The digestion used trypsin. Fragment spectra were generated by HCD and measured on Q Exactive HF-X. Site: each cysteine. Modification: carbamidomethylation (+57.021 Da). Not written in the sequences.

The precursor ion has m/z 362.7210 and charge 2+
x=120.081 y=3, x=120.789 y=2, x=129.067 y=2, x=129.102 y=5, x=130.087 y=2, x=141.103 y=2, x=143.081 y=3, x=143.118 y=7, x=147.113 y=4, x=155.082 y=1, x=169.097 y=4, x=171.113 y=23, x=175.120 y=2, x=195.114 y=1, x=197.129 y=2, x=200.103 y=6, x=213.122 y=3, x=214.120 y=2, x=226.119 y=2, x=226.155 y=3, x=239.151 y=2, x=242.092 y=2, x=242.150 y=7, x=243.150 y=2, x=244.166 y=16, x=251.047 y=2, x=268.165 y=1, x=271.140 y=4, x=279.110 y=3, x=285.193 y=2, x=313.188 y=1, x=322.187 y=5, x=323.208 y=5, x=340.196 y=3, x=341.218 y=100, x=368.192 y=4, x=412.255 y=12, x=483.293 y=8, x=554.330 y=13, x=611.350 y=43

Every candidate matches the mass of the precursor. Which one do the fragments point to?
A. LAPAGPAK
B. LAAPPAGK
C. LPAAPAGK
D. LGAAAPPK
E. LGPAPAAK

Selected: D, LGAAAPPK.

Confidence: 99%
What each peak is: 147.113 is y1 | 244.166 is y2 | 341.218 is y3 | 412.255 is y4 | 483.293 is y5 | 554.330 is y6 | 611.350 is y7 | 171.113 is b2 | 242.150 is b3 | 313.188 is b4 | 129.102 is y1-18 | 130.087 is y1-17 | 226.155 is y2-18 | 323.208 is y3-18 | 143.118 is a2 | 285.193 is a4 | 129.067 is GA internal | 141.103 is AP-28 internal | 143.081 is AA internal | 169.097 is AP internal | 195.114 is PP internal | 200.103 is GAA internal | 214.120 is AAA internal | 271.140 is GAAA internal